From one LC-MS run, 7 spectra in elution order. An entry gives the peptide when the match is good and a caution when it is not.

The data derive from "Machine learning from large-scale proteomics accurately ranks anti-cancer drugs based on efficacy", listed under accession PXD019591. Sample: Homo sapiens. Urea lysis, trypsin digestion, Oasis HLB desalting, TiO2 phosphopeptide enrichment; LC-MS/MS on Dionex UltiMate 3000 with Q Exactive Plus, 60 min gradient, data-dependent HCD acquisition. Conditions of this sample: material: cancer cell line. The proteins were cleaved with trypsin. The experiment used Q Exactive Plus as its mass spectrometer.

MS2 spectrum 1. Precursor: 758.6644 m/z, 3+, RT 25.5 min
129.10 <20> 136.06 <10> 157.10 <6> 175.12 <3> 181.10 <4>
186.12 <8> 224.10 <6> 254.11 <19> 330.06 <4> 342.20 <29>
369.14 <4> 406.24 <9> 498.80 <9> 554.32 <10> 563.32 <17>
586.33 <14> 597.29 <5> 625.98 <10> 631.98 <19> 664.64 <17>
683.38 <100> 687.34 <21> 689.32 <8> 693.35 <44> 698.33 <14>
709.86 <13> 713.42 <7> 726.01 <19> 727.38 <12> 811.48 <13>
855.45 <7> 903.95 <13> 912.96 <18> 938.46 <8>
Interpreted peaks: 175.12 -> y1+ | 186.12 -> int GK | 254.11 -> b3-H3PO4+ | 342.20 -> y7++ | 369.14 -> b4-H3PO4+ | 406.24 -> y8++ | 498.80 -> y10++ | 554.32 -> y11-H2O++ | 563.32 -> y11++ | 586.33 -> y6+ | 683.38 -> y7+ | 726.01 -> p-H3PO4+++ | 727.38 -> y15-H3PO4++ | 811.48 -> y8+ | 855.45 -> y18-H3PO4++ | 912.96 -> y19-H3PO4++
Putative IDs: {"S[Phospho]PSDAGKS[Phospho]SGDEGKKPPSGIGR": "less likely", "S[Phospho]PSDAGKSS[Phospho]GDEGKKPPSGIGR": "less likely", "SPS[Phospho]DAGKS[Phospho]SGDEGKKPPSGIGR": "less likely", "SPS[Phospho]DAGKSS[Phospho]GDEGKKPPSGIGR": "less likely"}
Protein: Neuron navigator 3 (NAV3, Q8IVL0)
Taxon: Homo sapiens

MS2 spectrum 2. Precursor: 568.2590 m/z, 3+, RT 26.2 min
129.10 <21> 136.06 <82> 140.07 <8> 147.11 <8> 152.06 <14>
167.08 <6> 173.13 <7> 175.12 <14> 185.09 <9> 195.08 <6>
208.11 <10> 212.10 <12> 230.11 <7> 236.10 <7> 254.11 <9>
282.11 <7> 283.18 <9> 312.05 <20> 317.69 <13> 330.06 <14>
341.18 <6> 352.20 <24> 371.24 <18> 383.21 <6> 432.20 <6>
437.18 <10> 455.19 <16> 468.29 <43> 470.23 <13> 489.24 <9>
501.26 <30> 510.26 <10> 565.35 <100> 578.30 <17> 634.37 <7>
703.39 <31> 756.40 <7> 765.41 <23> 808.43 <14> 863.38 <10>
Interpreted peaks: none made
Putative IDs: not identified

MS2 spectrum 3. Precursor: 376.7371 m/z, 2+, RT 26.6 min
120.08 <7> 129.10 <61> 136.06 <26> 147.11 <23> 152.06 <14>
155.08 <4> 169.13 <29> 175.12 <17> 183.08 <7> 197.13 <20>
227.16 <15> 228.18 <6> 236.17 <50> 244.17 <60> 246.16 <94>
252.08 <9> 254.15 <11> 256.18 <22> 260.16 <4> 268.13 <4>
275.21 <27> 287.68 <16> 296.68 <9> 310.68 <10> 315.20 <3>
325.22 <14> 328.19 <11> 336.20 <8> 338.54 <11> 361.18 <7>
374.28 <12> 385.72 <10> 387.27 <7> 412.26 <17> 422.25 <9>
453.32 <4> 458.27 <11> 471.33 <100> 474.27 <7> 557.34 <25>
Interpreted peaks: 129.10 -> y1-H2O+ | 147.11 -> y1+ | 244.17 -> y2+ | 412.26 -> b4+
Putative IDs: {"KSPVPPK": "about even"}

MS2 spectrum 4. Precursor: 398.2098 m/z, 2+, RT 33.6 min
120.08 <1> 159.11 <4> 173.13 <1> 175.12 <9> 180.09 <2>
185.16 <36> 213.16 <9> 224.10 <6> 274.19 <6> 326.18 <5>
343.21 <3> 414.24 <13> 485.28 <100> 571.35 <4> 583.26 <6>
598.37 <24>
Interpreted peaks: 175.12 -> y1+ | 185.16 -> a2+ | 213.16 -> b2+ | 274.19 -> y2+ | 343.21 -> y3-H3PO4+ | 414.24 -> y4-H3PO4+ | 485.28 -> y5-H3PO4+ | 583.26 -> y5+ | 598.37 -> y6-H3PO4+
Putative IDs: {"VLAAS[Phospho]VR": "almost certain"}
Mods: phosphorylation on S5
Elemental formula: C31H59N10O12P
Calculated monoisotopic mass: 794.4052 Da
Protein: Zinc finger protein 787 (ZNF787, Q6DD87)
Taxon: Homo sapiens
Residues the ladder does not order: V1-L2, A3-S5

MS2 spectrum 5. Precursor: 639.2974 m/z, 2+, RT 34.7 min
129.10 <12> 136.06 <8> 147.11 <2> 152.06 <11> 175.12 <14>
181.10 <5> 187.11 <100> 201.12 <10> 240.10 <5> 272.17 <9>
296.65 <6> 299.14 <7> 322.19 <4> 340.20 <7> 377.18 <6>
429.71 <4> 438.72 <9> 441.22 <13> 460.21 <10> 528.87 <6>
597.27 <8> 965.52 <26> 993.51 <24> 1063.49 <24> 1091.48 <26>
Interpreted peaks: none made
Putative IDs: unassigned

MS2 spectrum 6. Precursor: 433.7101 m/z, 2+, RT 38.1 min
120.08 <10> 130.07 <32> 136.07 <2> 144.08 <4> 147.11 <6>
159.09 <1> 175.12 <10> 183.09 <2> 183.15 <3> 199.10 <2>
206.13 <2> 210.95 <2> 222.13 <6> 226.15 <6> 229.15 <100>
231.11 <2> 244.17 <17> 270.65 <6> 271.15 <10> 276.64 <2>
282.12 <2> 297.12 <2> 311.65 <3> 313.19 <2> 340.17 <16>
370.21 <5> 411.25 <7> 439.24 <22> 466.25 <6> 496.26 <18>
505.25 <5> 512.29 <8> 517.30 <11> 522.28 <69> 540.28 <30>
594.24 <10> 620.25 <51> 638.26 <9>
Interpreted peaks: none made
Putative IDs: no peptide assigned

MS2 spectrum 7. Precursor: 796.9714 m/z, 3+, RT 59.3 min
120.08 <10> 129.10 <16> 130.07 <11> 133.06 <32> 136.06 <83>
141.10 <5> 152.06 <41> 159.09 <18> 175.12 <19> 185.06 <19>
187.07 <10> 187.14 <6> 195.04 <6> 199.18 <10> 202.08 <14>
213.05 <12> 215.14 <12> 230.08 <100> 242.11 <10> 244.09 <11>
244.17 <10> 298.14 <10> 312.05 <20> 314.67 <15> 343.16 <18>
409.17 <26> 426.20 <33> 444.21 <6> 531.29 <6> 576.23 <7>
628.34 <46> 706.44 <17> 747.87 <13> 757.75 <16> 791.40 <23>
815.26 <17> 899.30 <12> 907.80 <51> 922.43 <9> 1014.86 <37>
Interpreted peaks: none made
Putative IDs: unidentified